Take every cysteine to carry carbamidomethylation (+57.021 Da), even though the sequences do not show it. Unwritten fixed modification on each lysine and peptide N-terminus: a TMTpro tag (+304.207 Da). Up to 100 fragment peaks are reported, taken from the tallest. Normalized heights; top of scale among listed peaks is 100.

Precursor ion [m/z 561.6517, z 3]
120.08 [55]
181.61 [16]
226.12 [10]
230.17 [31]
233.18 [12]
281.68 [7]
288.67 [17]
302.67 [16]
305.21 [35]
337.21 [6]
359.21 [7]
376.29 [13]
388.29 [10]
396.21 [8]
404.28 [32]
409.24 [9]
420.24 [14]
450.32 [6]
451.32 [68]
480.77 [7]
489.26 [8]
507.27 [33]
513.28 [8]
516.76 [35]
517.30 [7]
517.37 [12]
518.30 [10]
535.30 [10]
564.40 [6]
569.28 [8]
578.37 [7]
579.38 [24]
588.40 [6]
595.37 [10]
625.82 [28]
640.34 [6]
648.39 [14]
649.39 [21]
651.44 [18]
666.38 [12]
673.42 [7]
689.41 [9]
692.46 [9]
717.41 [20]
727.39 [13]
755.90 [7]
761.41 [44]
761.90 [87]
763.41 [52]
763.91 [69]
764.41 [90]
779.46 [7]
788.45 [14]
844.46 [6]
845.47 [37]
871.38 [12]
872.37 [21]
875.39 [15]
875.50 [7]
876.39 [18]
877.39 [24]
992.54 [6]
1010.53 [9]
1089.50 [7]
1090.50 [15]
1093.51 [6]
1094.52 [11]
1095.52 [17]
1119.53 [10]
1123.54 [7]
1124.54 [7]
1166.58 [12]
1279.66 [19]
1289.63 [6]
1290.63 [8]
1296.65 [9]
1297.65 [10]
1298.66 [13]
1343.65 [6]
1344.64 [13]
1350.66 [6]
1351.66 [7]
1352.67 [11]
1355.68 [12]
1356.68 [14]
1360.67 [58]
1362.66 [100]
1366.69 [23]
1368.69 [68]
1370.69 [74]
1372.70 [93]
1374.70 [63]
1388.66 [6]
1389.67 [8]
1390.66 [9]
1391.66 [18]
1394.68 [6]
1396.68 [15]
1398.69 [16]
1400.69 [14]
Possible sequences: no confident match
Precursor neutral mass: 1681.933 Da

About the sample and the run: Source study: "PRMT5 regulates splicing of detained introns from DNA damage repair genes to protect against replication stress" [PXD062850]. The sample originates from Homo sapiens. Experimental condition: material: Merkel cell carcinoma cells. Protein cleavage by trypsin. Measured on Orbitrap Eclipse (HCD).